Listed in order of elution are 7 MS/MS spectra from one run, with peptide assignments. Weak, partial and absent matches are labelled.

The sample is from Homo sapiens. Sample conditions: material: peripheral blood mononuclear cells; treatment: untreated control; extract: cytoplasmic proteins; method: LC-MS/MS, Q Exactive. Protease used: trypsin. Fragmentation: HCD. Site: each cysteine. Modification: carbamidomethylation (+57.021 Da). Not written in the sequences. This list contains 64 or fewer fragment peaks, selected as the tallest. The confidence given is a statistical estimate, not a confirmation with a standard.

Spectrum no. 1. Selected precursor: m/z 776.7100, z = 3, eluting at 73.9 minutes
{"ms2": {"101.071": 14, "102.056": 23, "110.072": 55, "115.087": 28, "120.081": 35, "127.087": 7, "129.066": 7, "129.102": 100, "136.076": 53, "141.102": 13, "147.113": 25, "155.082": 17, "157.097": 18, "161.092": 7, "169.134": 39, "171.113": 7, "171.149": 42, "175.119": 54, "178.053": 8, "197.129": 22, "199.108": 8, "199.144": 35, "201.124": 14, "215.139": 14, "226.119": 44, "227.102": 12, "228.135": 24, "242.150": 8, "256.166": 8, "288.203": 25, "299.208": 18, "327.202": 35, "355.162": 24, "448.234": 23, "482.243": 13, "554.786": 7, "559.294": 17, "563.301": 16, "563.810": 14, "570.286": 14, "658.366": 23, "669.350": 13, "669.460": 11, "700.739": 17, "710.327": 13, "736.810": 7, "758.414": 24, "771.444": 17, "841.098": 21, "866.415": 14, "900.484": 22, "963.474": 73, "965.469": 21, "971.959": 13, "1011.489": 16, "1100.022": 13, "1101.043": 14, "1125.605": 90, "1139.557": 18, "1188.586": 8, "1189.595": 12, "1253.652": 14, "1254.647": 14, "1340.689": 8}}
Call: KPCNRPSGLEPQPGVFDCLR selected as M+1
Probability correct: 80%
Lower-ranked matches: KPCNRPSGLEPQ[Deamidated]PGVFDCLR (prob. 5%); something unlisted (prob. 15%)
Explained peaks (first sequence):
101.071 → imm(Q)
102.056 → imm(E)
120.081 → imm(F)
175.119 → y(1)
288.203 → y(2)
355.162 → int(EPQ)
448.234 → y(3)
482.243 → y(8)²⁺
570.286 → b(10)²⁺
710.327 → y(5)
866.415 → y(7)
963.474 → y(8)
1100.022 → y(19)²⁺
1139.557 → b(10)
1188.586 → y(10)
1189.595 → y(10) isotope

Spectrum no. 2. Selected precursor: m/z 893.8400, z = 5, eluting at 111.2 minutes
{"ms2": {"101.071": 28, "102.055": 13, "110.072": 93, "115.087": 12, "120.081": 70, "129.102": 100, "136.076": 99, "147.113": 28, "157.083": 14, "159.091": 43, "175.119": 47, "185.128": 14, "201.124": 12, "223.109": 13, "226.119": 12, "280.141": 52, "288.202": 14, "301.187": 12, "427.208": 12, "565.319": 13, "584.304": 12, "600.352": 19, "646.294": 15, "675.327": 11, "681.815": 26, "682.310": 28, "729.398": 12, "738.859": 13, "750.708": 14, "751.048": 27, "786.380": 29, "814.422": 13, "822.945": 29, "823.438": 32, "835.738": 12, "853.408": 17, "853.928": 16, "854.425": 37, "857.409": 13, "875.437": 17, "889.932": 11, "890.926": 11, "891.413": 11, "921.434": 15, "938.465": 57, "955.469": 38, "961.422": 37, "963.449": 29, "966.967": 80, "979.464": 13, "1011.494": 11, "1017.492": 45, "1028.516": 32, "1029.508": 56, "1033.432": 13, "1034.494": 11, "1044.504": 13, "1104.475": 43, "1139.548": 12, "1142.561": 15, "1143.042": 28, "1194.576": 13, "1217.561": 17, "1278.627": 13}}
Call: AAHFFSTLKEWPQTHQASISYTGPTERPPNEPEETPVQR selected as M+1
Probability correct: 90%
Explained peaks:
101.071 → imm(Q)
102.055 → imm(E)
110.072 → imm(H)
115.087 → a(2)
120.081 → imm(F)
136.076 → imm(Y)
159.091 → imm(W)
175.119 → y(1)
201.124 → int(SI)
226.119 → int(PQ)
280.141 → b(3)
427.208 → b(4)
600.352 → y(5)
729.398 → y(6)
875.437 → b(8)
889.932 → y(15)²⁺
938.465 → y(16)²⁺
955.469 → y(8)
966.967 → y(17)²⁺
1017.492 → y(18)²⁺
1034.494 → b(18)²⁺
1142.561 → y(20)²⁺

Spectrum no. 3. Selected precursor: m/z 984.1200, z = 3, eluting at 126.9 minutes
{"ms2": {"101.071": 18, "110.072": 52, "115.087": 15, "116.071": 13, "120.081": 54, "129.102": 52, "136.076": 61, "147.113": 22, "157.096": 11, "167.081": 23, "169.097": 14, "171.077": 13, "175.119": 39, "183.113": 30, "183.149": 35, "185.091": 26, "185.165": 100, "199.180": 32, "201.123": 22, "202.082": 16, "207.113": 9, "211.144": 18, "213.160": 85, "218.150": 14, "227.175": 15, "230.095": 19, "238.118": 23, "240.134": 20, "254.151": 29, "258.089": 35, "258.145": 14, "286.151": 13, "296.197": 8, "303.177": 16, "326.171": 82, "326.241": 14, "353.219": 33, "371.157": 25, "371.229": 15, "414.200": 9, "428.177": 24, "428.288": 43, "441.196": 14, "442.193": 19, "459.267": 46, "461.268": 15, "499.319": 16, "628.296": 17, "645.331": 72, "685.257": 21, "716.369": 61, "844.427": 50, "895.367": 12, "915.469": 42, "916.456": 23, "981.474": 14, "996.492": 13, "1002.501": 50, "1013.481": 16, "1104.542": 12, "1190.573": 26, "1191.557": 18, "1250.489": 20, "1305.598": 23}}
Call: IAPCPSQDSLYSDPLDSTSAQAGEGVQR selected as M+1
Probability correct: 60%
Lower-ranked matches: IAPCPSQ[Deamidated]DSLYSDPLDSTSAQAGEGVQR (prob. 25%)
The extra dalton could be deamidation or an isotope peak.
Explained peaks (first sequence):
101.071 → imm(Q)
136.076 → imm(Y)
175.119 → y(1)
286.151 → y(2)-NH3
303.177 → y(2)
326.171 → int(DPL)
414.200 → y(8)-NH3²⁺
428.177 → int(PSQD)
441.196 → int(DPLD)
459.267 → y(4)
628.296 → int(PSQDSL)
645.331 → y(6)
685.257 → int(PCPSQD)
716.369 → y(7)
844.427 → y(8)
915.469 → y(9)
1002.501 → y(10)
1190.573 → y(12)
1305.598 → y(13)

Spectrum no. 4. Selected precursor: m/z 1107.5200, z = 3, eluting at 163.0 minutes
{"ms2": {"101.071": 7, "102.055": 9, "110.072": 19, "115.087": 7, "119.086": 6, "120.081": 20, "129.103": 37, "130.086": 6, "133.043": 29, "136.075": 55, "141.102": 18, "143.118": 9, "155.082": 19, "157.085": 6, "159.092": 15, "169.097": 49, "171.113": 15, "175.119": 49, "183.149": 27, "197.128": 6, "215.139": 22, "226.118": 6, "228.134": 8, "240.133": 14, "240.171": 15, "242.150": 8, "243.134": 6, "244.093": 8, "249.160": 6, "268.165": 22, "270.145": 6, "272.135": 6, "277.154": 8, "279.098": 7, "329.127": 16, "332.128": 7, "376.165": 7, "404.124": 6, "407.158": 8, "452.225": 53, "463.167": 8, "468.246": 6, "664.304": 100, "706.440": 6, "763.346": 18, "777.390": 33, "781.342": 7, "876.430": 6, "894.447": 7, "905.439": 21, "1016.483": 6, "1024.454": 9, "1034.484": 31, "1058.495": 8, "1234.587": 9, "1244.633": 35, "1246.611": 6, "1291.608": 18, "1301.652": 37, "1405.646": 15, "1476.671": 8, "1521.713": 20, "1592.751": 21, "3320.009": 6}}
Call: EICSKYIYDQCPAVAGYGPIEQLPDYNR selected as M+1
Probability correct: 90%
Explained peaks:
101.071 → imm(Q)
102.055 → a(1)
133.043 → imm(C(cam))
136.075 → imm(Y)
141.102 → int(PA-CO)
143.118 → int(AV-CO)
155.082 → int(GP)
169.097 → int(PA)
171.113 → int(AV)
175.119 → y(1)
215.139 → a(2)
228.134 → int(VAG)
242.150 → int(QL)
243.134 → b(2)
244.093 → int(DQ)
249.160 → int(YI-CO)
268.165 → int(PAV)
272.135 → y(2)-NH3
277.154 → int(YI)
279.098 → int(YD)
329.127 → int(CPA)
376.165 → int(CSK)
404.124 → int(DQC)
407.158 → int(YDQ)
452.225 → y(3)
468.246 → int(PIEQ)
664.304 → y(5)
763.346 → b(6)-H2O
777.390 → y(6)
781.342 → b(6)
876.430 → b(7)-H2O
894.447 → b(7)
905.439 → y(7)
1016.483 → y(8)-H2O
1034.484 → y(8)
1244.633 → y(10)
1301.652 → y(11)
1521.713 → y(13)
1592.751 → y(14)

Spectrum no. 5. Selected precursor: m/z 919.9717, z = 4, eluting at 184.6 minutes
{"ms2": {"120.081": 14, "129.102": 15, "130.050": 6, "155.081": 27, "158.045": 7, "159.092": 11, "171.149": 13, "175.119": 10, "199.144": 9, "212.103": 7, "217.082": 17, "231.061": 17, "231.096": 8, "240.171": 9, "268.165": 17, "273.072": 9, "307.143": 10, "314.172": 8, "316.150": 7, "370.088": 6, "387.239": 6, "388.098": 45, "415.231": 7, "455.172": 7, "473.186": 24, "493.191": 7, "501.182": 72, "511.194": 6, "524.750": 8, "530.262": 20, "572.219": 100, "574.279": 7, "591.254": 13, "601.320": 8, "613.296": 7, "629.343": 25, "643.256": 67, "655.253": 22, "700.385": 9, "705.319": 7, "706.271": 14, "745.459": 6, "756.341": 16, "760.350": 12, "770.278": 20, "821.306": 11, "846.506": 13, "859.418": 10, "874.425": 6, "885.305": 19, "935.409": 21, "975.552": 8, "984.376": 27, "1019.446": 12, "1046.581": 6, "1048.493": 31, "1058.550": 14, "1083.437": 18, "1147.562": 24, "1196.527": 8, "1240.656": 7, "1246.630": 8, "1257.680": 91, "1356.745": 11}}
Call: SSSWKETELVVVDTPGIFDTEVPNAETSKEIIR
Probability correct: 90%
Explained peaks:
120.081 → imm(F)
159.092 → imm(W)
175.119 → y(1)
268.165 → int(PGI)
314.172 → int(VVD)
316.150 → int(VDT)
415.231 → int(PGIF)
493.191 → int(FDTE)
524.750 → b(9)²⁺
530.262 → int(PGIFD)
574.279 → b(10)²⁺
629.343 → y(11)²⁺
705.319 → b(6)
745.459 → y(6)
846.506 → y(7)
935.409 → b(8)
975.552 → y(8)
1046.581 → y(9)
1048.493 → b(9)
1058.550 → y(19)²⁺
1147.562 → b(10)
1240.656 → y(11)-NH3
1246.630 → b(11)
1257.680 → y(11)
1356.745 → y(12)

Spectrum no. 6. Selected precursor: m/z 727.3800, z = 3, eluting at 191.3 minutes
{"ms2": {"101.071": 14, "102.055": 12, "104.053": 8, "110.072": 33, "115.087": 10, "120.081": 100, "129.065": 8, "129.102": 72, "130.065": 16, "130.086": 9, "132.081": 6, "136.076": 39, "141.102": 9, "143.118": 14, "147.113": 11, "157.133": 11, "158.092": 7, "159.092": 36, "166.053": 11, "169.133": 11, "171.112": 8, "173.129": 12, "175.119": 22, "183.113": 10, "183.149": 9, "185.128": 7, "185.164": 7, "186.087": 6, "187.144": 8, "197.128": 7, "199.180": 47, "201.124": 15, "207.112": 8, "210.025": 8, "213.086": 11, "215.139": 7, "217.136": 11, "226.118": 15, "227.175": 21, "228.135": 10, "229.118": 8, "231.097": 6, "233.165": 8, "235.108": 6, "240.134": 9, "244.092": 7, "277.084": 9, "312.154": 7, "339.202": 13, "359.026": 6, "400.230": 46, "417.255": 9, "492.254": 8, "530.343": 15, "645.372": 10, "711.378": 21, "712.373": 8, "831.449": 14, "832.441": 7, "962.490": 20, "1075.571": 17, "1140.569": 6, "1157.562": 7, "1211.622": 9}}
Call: LLFSGASDNSIIMWDIGGRK
Probability correct: 90%
Explained peaks:
104.053 → imm(M)
120.081 → imm(F)
129.102 → y(1)-H2O
130.086 → y(1)-NH3
147.113 → y(1)
159.092 → imm(W)
199.180 → a(2)
227.175 → b(2)
228.135 → int(IGG)
400.230 → y(4)-NH3
417.255 → y(4)
530.343 → y(5)
645.372 → y(6)
831.449 → y(7)
962.490 → y(8)
1075.571 → y(9)

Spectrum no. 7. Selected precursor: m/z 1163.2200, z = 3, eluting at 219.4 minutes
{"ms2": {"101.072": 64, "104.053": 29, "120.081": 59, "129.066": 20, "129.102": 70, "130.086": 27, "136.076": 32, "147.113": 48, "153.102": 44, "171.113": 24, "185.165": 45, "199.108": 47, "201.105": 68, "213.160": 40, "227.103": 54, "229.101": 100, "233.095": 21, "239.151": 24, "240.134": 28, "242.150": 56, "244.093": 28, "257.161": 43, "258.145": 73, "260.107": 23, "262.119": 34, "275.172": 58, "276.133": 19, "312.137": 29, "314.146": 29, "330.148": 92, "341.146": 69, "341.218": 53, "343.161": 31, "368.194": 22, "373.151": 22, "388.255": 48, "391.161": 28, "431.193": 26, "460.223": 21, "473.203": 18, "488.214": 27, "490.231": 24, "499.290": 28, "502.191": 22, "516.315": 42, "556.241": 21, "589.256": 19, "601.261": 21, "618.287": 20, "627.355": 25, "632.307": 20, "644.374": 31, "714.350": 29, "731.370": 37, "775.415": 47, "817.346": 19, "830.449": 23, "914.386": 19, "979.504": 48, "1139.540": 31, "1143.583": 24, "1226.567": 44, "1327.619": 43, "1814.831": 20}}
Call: VLQFNEVGANAVTPMTPENFTSCGFMQQIQK selected as M+1
Probability correct: 85%
Lower-ranked matches: something unlisted (prob. 15%)
Explained peaks:
101.072 → imm(Q)
104.053 → imm(M)
120.081 → imm(F)
129.066 → int(GA)
129.102 → y(1)-H2O
130.086 → y(1)-NH3
147.113 → y(1)
171.113 → int(AV)
185.165 → a(2)
199.108 → int(TP)
201.105 → int(PM-CO)
213.160 → b(2)
227.103 → int(PE)
229.101 → int(PM)
233.095 → int(MT)
242.150 → int(LQ)
244.093 → int(NE)
257.161 → y(2)-H2O
258.145 → y(2)-NH3
260.107 → int(MQ)
262.119 → int(FN)
275.172 → y(2)
276.133 → int(QF)
312.137 → int(TPM-H2O)
314.146 → int(GANA)
330.148 → int(TPM)
341.146 → int(PEN)
341.218 → b(3)
343.161 → int(NEV)
373.151 → int(FNE-H2O)
388.255 → y(3)
391.161 → int(FNE)
431.193 → int(TPMT)
488.214 → int(PENF)
490.231 → int(FNEV)
499.290 → y(4)-NH3
516.315 → y(4)
556.241 → int(PMTPE)
644.374 → y(5)
714.350 → b(6)-NH3
731.370 → b(6)
775.415 → y(6)
830.449 → b(7)
979.504 → y(8)
1139.540 → y(9)
1143.583 → b(11)
1226.567 → y(10)
1327.619 → y(11)
1814.831 → y(15)